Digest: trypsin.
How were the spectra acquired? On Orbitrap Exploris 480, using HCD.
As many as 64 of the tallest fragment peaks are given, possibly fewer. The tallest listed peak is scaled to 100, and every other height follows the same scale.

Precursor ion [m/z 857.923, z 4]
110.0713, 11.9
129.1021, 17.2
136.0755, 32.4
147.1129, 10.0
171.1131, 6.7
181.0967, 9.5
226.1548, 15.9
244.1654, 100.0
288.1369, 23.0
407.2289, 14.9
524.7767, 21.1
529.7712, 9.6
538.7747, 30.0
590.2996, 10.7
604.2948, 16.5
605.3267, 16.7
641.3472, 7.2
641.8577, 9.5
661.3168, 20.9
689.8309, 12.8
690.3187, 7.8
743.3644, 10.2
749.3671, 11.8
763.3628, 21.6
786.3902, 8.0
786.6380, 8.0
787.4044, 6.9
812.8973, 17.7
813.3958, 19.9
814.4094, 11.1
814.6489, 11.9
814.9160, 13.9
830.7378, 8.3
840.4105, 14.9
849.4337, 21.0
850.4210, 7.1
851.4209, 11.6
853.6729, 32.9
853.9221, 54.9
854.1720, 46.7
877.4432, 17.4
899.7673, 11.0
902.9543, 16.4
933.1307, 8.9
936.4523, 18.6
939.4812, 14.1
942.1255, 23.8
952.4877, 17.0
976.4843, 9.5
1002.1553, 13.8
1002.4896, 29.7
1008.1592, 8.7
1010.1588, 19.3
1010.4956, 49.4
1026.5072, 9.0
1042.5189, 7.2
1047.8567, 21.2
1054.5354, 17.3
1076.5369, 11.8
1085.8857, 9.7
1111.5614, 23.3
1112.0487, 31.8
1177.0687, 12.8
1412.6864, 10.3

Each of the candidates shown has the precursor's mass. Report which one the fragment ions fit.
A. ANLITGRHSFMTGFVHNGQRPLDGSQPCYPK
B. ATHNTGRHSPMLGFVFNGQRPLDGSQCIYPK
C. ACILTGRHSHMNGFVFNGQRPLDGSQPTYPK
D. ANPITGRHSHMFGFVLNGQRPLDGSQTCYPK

It is C, ACILTGRHSHMNGFVFNGQRPLDGSQPTYPK.

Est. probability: 99%
Annotation:
mz,ion
110.0713,imm(H)
129.1021,y_1-18
136.0755,imm(Y)
147.1129,y_1
226.1548,y_2-18
244.1654,y_2
288.1369,b_3
407.2289,y_3
529.7712,b_10-18^2
538.7747,b_10^2
604.2948,b_11^2
605.3267,y_5
661.3168,b_12^2
689.8309,b_13^2
763.3628,b_14^2
812.8973,b_15^2
813.3958,b_15^2 isotope
814.4094,y_29^4
830.7378,y_22^3
851.4209,b_23^3
853.6729,precursor-17^4
853.9221,precursor-17^4 isotope
854.1720,precursor-17^4 2nd isotope
877.4432,y_8
902.9543,y_16^2
939.4812,b_9
942.1255,b_26^3
952.4877,y_17^2
976.4843,y_26^3
1008.1592,b_28^3
1010.1588,y_27^3
1010.4956,y_27^3 isotope
1047.8567,y_28^3
1054.5354,y_19^2
1076.5369,b_10
1111.5614,y_20^2
1177.0687,y_21^2
1412.6864,b_26^2